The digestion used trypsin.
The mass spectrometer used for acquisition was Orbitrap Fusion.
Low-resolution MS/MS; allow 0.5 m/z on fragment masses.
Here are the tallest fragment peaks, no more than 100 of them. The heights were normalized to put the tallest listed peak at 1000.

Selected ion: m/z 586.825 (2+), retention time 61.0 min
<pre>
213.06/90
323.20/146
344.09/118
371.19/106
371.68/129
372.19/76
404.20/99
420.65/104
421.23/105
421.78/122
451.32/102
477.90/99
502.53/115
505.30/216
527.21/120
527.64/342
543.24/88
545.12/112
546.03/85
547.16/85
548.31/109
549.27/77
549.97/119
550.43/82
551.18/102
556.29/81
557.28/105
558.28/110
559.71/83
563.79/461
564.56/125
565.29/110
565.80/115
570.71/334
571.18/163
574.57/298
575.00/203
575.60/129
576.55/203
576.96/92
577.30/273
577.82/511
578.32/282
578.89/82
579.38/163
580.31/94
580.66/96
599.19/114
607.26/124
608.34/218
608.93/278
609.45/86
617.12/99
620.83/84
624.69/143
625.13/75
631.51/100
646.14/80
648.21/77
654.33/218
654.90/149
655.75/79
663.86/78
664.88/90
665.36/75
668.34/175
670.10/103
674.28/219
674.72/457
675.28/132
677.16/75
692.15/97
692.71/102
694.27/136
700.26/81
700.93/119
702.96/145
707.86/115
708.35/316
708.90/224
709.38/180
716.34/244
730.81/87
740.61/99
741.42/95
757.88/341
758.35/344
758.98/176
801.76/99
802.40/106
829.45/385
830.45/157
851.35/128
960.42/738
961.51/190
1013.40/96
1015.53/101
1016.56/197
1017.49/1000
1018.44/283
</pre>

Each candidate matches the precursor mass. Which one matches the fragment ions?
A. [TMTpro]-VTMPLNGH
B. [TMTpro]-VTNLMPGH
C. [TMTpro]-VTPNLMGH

Answer: C ([TMTpro]-VTPNLMGH). Matching b and y ions: 6 for A, 6 for B and 10 for C.

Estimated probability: 0.99
Peak annotations: y2+ = 213.06, y3+ = 344.09, b1+ = 404.20, b2+ = 505.30, y5+ = 571.18, p-H2O++ = 577.82, y6+ = 668.34, b4+ = 716.34, b5+ = 829.45, b5+ isotope = 830.45, b6+ = 960.42, b6+ isotope = 961.51, b7+ = 1017.49, b7+ isotope = 1018.44